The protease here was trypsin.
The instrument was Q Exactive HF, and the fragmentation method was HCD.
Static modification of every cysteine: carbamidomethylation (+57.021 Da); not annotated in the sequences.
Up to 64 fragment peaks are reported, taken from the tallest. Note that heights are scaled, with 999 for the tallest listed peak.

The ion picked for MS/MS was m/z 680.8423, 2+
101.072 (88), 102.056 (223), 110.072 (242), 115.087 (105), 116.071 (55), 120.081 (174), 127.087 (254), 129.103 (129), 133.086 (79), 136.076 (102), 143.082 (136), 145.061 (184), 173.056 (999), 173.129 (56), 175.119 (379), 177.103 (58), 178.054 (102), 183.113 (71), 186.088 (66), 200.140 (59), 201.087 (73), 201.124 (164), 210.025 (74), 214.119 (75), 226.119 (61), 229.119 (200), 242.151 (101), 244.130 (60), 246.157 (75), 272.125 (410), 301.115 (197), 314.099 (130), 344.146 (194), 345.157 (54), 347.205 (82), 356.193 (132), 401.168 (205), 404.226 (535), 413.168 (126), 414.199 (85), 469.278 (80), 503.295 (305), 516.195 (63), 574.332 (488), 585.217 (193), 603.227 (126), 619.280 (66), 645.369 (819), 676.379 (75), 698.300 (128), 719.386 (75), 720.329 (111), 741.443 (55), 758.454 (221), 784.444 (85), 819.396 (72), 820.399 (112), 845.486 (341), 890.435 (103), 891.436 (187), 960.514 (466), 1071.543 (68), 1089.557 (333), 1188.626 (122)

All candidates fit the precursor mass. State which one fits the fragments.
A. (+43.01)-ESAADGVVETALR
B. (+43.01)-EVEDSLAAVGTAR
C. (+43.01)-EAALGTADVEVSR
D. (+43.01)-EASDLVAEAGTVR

Answer: B

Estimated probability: 0.90
Identified fragments: 102.056 imm(E), 115.087 internal AA-CO, 143.082 internal AA, 145.061 a1, 173.056 b1, 173.129 internal SL-CO, 175.119 y1, 183.113 internal SL-H2O, 201.124 internal SL, 229.119 internal VE, 242.151 internal AAV, 244.130 a2, 246.157 y2, 272.125 b2, 344.146 internal VED, 347.205 y3, 401.168 b3, 404.226 y4, 503.295 y5, 516.195 b4, 574.332 y6, 585.217 b5-H2O, 603.227 b5, 645.369 y7, 698.300 b6-H2O, 758.454 y8, 845.486 y9, 960.514 y10, 1071.543 y11-H2O, 1089.557 y11, 1188.626 y12